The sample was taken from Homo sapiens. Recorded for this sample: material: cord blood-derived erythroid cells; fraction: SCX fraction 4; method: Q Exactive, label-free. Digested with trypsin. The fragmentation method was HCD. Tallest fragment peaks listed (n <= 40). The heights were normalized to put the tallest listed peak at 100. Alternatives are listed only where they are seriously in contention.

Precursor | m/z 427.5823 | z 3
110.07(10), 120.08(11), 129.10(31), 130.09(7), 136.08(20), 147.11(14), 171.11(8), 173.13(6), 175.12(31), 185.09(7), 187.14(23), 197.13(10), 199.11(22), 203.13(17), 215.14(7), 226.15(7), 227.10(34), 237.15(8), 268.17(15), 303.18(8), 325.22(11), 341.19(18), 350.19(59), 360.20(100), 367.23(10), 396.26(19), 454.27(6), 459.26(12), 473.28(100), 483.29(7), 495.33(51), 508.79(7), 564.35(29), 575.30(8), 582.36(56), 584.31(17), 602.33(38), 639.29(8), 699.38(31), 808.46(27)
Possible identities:
* KPVAVSPELGQR, firm, 99%
Modified residues: none
Mass error: +0.2 ppm
Share of listed intensity explained: 79%
Observed mass: 1279.725 Da
Peak identities: 171.11 int(VA), 175.12 y1, 185.09 int(SP), 197.13 int(PV), 199.11 int(PE-28), 226.15 b2, 227.10 int(PE), 237.15 y4^2+, 268.17 int(PVA), 303.18 y2, 325.22 b3, 341.19 y6-18^2+, 350.19 y6^2+, 360.20 y3, 367.23 int(PVAV), 396.26 b4, 454.27 int(PVAVS), 473.28 y4, 495.33 b5, 564.35 b6-18, 582.36 b6, 584.31 y5-18, 602.33 y5, 699.38 y6, 808.46 b8